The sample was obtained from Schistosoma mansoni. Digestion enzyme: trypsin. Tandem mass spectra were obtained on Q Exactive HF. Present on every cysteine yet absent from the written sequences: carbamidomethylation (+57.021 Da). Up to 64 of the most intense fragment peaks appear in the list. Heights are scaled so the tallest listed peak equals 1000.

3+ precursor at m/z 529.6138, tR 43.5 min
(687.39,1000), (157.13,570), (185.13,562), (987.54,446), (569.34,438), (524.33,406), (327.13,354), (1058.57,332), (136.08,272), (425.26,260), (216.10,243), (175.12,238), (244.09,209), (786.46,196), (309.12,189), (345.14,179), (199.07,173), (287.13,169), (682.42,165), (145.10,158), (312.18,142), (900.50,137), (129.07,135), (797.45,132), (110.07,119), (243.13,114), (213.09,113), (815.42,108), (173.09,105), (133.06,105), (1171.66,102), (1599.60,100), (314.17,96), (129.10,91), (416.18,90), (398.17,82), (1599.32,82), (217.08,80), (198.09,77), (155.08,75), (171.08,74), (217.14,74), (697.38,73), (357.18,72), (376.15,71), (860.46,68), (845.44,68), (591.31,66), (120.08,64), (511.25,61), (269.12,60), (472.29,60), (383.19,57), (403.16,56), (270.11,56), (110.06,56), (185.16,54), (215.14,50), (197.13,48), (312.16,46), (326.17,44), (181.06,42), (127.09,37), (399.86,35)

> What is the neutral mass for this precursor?
1585.820 Da; that is (m/z − 1.00728) times 3.

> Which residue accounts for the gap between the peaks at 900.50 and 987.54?
The step is 87.04; serine (S) has residue mass 87.03 and matches it.

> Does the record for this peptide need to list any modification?
No, nothing to report.

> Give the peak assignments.
mz,ion
175.12,y1 +R
312.18,y2 +H
425.26,y3 +L
524.33,y4 +V
687.39,y5 +Y
786.46,y6 +V
900.50,y7 +N
987.54,y8 +S
1058.57,y9 +A
1171.66,y10 +L
173.09,b2 +AT
416.18,b4 +DQ
155.08,b2-H2O
270.11,b3-H2O
398.17,b4-H2O
511.25,b5-H2O
145.10,a2
157.13,int. LA-CO
185.13,int. LA
199.07,int. TD-H2O
216.10,int. DQ-CO
217.08,int. TD
244.09,int. DQ
327.13,int. TDQ-H2O
345.14,int. TDQ
357.18,int. DQL
110.07,H immonium
136.08,Y immonium

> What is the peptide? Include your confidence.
{"ATDQLASNVYVLHR": "confident, 99%"}

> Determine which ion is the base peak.
m/z 687.39 is labelled y5, which refers to the last 5 residues (YVLHR), charge 1+.

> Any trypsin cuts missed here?
Count: 0.

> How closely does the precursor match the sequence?
Against the calculated m/z of 529.6144, the error is -1.1 ppm.